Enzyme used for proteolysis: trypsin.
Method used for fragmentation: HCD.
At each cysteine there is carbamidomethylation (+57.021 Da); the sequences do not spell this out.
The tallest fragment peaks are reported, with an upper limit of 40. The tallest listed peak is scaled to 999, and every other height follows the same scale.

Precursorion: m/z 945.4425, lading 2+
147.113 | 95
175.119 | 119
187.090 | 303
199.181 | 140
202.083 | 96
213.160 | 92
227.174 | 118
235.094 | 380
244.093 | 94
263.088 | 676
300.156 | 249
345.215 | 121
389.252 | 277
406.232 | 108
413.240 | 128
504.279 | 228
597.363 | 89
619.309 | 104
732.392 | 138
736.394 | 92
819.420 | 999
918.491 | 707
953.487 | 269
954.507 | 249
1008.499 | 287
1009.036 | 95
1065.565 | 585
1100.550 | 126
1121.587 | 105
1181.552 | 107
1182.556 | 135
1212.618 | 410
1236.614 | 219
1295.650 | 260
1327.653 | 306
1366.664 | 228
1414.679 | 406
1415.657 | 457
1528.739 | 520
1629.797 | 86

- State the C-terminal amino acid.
  R, arginine.

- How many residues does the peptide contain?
  A total of 16 residues.

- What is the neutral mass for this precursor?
  That works out to 1888.870 Da: (m/z − 1.00728) × 2.

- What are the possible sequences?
  MMVNSDFFVSLDDTLR - high

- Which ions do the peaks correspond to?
  175.119 -> y(1) | 202.083 -> int NS | 235.094 -> a(2) | 263.088 -> b(2) | 389.252 -> y(3) | 504.279 -> y(4) | 619.309 -> y(5) | 732.392 -> y(6) | 819.420 -> y(7) | 918.491 -> y(8) | 1065.565 -> y(9) | 1212.618 -> y(10) | 1327.653 -> y(11) | 1414.679 -> y(12) | 1528.739 -> y(13)

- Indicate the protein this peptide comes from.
  Mannose-1-phosphate guanyltransferase (Bd1685, Q6MME9, Bdellovibrio bacteriovorus), residues 1 to 16.